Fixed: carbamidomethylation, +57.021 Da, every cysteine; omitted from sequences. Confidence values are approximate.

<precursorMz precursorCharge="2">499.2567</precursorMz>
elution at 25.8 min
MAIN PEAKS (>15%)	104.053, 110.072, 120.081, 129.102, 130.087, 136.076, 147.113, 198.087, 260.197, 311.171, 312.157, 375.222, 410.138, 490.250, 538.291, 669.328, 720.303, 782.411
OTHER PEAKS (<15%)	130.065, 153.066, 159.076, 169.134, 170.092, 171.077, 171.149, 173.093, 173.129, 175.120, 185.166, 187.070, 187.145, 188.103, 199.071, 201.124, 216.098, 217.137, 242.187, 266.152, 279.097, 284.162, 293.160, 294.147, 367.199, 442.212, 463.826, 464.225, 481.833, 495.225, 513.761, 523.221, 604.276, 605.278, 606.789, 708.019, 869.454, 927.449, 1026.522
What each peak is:
147.113	y1+
260.197	y2+
375.222	y3+
538.291	y4+
669.328	y5+
782.411	y6+
869.454	y7+
216.098	b2+
129.102	y1-H2O+
130.087	y1-NH3+
242.187	y2-H2O+
198.087	b2-H2O+
199.071	b2-NH3+
311.171	b3-H2O+
312.157	b3-NH3+
442.212	b4-H2O+
605.278	b5-H2O+
720.303	b6-H2O+
188.103	a2+
490.250	p-H2O++
173.129	int. SL-CO
201.124	int. SL
279.097	int. YD
410.138	int. MYD
495.225	int. SLMY
523.221	int. LMYD
104.053	imm M
136.076	imm Y
Best candidate: QSLMYDIK
Certainty: confident, 99%
Next best: none in contention
Mods: none
Explained intensity: 75%
Cleavages seen: 7 of 7
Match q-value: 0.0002

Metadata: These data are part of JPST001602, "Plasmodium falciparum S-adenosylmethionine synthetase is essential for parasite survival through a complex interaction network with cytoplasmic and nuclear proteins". The sample: organism: Plasmodium falciparum; strain: NF54; extract: streptavidin pull-down of biotinylated proteins; method: nanoLC-MS/MS Orbitrap Exploris 480 DDA positive mode. Proteins were proteolysed with trypsin. Fragmentation | HCD.